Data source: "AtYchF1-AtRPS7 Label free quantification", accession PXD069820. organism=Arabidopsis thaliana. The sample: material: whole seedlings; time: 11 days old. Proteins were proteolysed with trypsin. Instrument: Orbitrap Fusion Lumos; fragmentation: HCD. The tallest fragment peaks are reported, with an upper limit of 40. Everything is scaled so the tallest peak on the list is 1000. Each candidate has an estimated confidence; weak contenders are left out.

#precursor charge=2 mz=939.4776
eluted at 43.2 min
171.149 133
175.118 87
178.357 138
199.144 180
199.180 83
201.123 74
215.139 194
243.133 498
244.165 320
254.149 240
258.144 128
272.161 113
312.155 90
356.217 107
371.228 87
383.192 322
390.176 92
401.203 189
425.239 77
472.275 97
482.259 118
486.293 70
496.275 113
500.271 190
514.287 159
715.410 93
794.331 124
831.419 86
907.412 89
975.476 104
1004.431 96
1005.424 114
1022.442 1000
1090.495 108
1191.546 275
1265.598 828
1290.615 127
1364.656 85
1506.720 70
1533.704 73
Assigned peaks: 1265.598 y12 | 243.133 b2 | 244.165 y2 | 254.149 internal-LSA-H2O | 215.139 a2 | 401.203 internal-ELSA | 514.287 b5 | 258.144 internal-SAV | 272.161 internal-LSA | 496.275 b5-H2O | 356.217 b3 | 472.275 y4 | 371.228 internal-LSAV | 831.419 y8 | 1364.656 y13 | 425.239 b4-H2O | 486.293 a5
Call: LELSAVPSSYSSGQLDPK 0.90
Modifications: none; Theoretical neutral mass: 1876.9418 Da; Explained intensity: 47%; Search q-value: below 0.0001; Protein match: glucose-6-phosphate 1-epimerase (At5g57330, A0A178UC08); Location: 291-308; Protein's organism: Arabidopsis thaliana
Likely co-fragmented peptide: VVFGGQVTDEEVESLNR, 2+, precursor 939.47. Ions: 175.118 y1 | 199.144 b2 | 975.476 y8 | 1090.495 y9 | 1191.546 y10 | 1290.615 y11